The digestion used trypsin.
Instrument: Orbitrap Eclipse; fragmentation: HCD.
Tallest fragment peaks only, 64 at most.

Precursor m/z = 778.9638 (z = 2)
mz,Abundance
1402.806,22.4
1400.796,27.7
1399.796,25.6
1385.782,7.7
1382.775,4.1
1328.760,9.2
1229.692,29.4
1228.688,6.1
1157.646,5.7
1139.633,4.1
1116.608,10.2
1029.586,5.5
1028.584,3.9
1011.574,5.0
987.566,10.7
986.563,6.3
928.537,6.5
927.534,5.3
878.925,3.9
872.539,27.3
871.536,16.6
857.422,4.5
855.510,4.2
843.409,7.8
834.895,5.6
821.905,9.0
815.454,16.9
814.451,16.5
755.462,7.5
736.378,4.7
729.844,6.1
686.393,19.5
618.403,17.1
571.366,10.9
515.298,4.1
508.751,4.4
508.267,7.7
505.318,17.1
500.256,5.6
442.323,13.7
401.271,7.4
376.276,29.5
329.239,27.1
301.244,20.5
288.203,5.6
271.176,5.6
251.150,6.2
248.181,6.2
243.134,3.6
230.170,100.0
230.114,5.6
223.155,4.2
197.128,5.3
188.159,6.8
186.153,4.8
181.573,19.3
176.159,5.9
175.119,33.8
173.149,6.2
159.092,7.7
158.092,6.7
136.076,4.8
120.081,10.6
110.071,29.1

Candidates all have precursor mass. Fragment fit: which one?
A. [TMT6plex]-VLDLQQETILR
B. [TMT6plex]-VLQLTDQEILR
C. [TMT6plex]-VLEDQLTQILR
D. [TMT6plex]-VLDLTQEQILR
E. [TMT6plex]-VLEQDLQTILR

C.

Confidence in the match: high, 99%
Labelled peaks:
* 230.170 = intact tag
* 175.119 = y(1)
* 329.239 = b(1)
* 301.244 = a(1)
* 686.393 = b(4)
* 815.454 = b(5) isotope
* 871.536 = y(7)
* 814.451 = b(5)
* 442.323 = b(2)
* 571.366 = b(3)
* 158.092 = y(1)-NH3
* 986.563 = y(8)
* 1228.688 = y(10)
* 271.176 = y(2)-NH3
* 288.203 = y(2)
* 927.534 = b(6)
* 1028.584 = b(7)